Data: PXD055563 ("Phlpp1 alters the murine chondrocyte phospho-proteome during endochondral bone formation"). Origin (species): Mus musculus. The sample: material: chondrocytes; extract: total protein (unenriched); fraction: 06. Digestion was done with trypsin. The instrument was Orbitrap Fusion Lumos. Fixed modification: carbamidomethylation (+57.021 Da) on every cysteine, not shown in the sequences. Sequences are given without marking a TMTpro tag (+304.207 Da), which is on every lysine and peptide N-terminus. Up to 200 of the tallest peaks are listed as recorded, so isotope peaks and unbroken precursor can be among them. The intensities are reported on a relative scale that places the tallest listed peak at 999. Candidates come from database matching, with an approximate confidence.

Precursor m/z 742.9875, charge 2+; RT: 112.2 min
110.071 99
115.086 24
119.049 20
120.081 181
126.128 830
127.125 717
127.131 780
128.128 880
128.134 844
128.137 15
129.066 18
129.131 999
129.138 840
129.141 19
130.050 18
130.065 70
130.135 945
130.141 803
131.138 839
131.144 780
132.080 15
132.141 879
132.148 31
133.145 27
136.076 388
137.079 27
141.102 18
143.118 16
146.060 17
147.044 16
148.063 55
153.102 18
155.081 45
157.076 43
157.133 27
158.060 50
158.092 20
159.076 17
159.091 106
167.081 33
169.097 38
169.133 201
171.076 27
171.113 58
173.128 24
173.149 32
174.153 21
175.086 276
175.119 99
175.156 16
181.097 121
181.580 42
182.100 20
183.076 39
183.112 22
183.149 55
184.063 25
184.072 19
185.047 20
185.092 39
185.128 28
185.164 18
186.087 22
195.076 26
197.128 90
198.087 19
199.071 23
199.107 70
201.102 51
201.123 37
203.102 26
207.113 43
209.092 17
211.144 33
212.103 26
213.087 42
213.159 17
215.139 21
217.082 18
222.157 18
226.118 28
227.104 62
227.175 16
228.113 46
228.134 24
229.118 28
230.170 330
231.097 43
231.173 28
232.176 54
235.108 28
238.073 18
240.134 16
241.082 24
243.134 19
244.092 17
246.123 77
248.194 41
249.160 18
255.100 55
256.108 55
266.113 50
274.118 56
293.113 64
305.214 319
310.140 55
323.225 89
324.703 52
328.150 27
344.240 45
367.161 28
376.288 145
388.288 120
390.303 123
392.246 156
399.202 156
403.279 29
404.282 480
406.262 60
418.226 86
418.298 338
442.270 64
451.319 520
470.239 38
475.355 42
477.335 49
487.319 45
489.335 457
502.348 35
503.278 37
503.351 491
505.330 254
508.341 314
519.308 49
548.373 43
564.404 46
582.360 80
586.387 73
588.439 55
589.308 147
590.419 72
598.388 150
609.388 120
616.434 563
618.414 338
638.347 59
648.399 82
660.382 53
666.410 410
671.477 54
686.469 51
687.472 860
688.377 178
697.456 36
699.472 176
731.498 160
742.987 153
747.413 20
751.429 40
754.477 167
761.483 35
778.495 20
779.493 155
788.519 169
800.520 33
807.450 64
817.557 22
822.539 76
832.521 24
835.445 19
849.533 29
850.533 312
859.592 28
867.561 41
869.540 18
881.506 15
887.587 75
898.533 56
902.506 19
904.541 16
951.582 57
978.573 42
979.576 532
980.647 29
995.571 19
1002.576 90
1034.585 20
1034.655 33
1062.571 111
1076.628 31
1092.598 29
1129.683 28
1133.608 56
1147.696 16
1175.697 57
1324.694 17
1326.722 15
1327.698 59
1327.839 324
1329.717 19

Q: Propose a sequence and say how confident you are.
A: SLLIGVFK
ID confidence: near certain

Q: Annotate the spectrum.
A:
451.319  y1
598.388  y2
697.456  y3
754.477  y4
867.561  y5
980.647  y6
392.246  b1
505.330  b2
618.414  b3
731.498  b4
788.519  b5
887.587  b6
1034.655  b7
850.533  y5-NH3
487.319  b2-H2O
477.335  a2
590.419  a3
859.592  a6
742.987  parent 2+
120.081  imm(F)
305.214  cleaved tag
126.128  tag reporter
127.125  tag reporter
127.131  tag reporter
128.128  tag reporter
128.134  tag reporter
128.137  tag reporter
129.131  tag reporter
129.138  tag reporter
129.141  tag reporter
130.135  tag reporter
130.141  tag reporter
131.138  tag reporter
131.144  tag reporter
132.141  tag reporter
132.148  tag reporter
133.145  tag reporter

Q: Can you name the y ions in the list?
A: y1, y2, y3, y4, y5 and y6.